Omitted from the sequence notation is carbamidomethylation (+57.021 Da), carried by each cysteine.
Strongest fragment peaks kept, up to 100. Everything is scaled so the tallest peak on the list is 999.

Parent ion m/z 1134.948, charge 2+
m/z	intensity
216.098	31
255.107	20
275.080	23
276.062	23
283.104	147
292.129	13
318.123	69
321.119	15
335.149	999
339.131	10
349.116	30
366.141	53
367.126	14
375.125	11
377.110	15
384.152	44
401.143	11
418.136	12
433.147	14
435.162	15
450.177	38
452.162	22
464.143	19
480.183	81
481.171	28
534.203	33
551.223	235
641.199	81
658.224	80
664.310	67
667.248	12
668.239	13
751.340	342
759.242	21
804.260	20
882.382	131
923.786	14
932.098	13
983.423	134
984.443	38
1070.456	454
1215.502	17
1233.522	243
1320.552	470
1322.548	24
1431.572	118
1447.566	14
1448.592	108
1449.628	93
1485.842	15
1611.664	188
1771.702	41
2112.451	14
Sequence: N[Ammonia-loss]GQTNCYQSYSTMSITDCR
Probability correct: 70%
Not ruled out: something unlisted - 30%
Identified fragments: 216.098 = TN internal | 255.107 = a3 | 275.080 = NC internal | 276.062 = DC internal | 283.104 = b3 | 292.129 = YQ internal | 318.123 = y2-NH3 | 335.149 = y2 | 366.141 = b4-H2O | 367.126 = b4-NH3 | 377.110 = TDC internal | 384.152 = b4 | 433.147 = y3-NH3 | 450.177 = y3 | 452.162 = CYQ internal | 480.183 = b5-H2O | 481.171 = b5-NH3 | 534.203 = y4-NH3 | 551.223 = y4 | 641.199 = b6-NH3 | 658.224 = b6 | 664.310 = y5 | 751.340 = y6 | 804.260 = b7-NH3 | 882.382 = y7 | 983.423 = y8 | 1070.456 = y9 | 1215.502 = y10-H2O | 1233.522 = y10 | 1320.552 = y11 | 1431.572 = y12-NH3 | 1448.592 = y12 | 1611.664 = y13 | 1771.702 = y14

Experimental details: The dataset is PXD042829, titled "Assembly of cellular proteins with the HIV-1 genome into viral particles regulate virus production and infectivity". The sample comes from Homo sapiens. Conditions of this sample: strain: SupT1; material: virion RNA interactome capture eluate (oligo(dT) capture of purified viral particles). Proteolytic enzyme: trypsin. Acquisition instrument: Q Exactive. The software merged each recognised isotope cluster into one peak at charge 1.